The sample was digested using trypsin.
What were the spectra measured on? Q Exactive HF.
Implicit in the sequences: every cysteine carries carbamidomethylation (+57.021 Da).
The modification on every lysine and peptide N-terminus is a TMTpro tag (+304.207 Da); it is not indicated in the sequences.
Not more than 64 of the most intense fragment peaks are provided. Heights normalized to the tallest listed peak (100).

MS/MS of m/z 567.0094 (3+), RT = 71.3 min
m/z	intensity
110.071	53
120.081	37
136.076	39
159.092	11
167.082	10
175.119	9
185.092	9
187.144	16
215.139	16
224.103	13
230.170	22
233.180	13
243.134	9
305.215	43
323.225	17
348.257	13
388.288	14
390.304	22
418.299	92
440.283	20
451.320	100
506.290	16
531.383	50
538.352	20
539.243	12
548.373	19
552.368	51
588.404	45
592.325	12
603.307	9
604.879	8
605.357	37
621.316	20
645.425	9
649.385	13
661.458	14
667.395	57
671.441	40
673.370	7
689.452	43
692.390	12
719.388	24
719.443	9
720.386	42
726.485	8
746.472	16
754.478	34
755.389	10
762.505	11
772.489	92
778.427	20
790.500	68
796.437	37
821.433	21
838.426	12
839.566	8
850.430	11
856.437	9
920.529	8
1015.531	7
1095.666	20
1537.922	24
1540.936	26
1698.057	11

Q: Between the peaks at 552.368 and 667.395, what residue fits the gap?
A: They sit 115.027 apart, and that matches aspartate (D) (residue mass 115.027).

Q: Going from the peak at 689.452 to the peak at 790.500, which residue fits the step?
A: The residue mass of threonine (T) is 101.048, which matches the gap of 101.048.

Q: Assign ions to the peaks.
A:
| m/z | ion |
|---|---|
| 451.320 | y1 |
| 552.368 | y2 |
| 667.395 | y3 |
| 796.437 | y4 |
| 418.299 | b1 |
| 531.383 | b2 |
| 588.404 | b3 |
| 689.452 | b4 |
| 790.500 | b5 |
| 649.385 | y3-H2O |
| 778.427 | y4-H2O |
| 671.441 | b4-H2O |
| 772.489 | b5-H2O |
| 390.304 | a1 |
| 661.458 | a4 |
| 762.505 | a5 |
| 187.144 | int TL-CO |
| 215.139 | int TL |
| 243.134 | int LE |
| 305.215 | cleaved tag |

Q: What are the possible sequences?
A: ILGTTLEDTK
Confidence in the match: near certain

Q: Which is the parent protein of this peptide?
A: von Willebrand factor A domain-containing protein 5A (Vwa5a, Q75WE7), residues 713 to 722 (shared; other genes: 1).

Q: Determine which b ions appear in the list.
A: b1, b2, b3, b4 and b5.

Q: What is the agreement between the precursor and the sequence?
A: Theoretical m/z 567.0093; mass error +0.2 ppm.